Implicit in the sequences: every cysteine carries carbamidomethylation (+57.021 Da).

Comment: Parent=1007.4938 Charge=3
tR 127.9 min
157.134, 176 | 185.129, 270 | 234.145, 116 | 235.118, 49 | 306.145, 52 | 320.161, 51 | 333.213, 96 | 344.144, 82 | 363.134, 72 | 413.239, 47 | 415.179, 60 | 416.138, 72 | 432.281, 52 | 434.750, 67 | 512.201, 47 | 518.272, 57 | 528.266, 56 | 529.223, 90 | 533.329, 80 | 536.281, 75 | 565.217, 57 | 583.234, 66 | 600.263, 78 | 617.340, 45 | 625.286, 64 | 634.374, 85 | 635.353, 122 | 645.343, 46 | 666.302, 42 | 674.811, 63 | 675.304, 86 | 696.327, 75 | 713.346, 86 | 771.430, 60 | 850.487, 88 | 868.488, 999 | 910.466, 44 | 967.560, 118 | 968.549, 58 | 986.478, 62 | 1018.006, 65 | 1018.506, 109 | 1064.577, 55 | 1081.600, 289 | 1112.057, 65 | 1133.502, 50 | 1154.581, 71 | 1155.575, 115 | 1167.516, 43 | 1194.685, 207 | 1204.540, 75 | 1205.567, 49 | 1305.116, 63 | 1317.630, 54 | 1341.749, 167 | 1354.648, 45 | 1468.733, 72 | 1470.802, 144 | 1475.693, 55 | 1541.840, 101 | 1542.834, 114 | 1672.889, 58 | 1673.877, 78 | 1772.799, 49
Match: LAIDDNASSVSQM(ox)MAEFLNVPHTTVVSK, fairly high or LAIDDNASSVSQMM(ox)AEFLNVPHTTVVSK, very low
Modifications: oxidation on M13
Elemental formula: C129H210N34O45S2
Bonds covered: 19 of 27
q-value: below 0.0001
Neutral mass: 3019.460 Da
Residues whose order the peaks leave open: L1-A2, I3-D4, N6-A7, S8-V10, S11-Q12, M13-M14, S27-K28
What each peak is for the leading candidate: a2 = 157.134, b2 = 185.129, y2 = 234.145, int PH = 235.118, y3 = 333.213, int IDD = 344.144, int SQM(ox) = 363.134, b4 = 413.239, int AIDD = 415.179, int DDNA = 416.138, y4 = 432.281, y8(2+) = 434.750, b5 = 528.266, y5 = 533.329, int PHTTV = 536.281, b6-NH3 = 625.286, y6 = 634.374, int PHTTVV = 635.353, b7 = 713.346, y7 = 771.430, y8 = 868.488, y16(2+) = 910.466, y9 = 967.560, b10 = 986.478, y18(2+) = 1018.006, y18(2+)+i = 1018.506, y10-NH3 = 1064.577, y10 = 1081.600, y11 = 1194.685, y12 = 1341.749, y13 = 1470.802, y14 = 1541.840, y14+i = 1542.834

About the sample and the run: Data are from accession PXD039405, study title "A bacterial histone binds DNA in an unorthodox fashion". Sample conditions: organism: Bdellovibrio bacteriovorus; material: cells; extract: whole cell extract; method: Q Exactive, HCD, 120 min gradient. Proteolysis was carried out with trypsin. Fragmentation was done with HCD.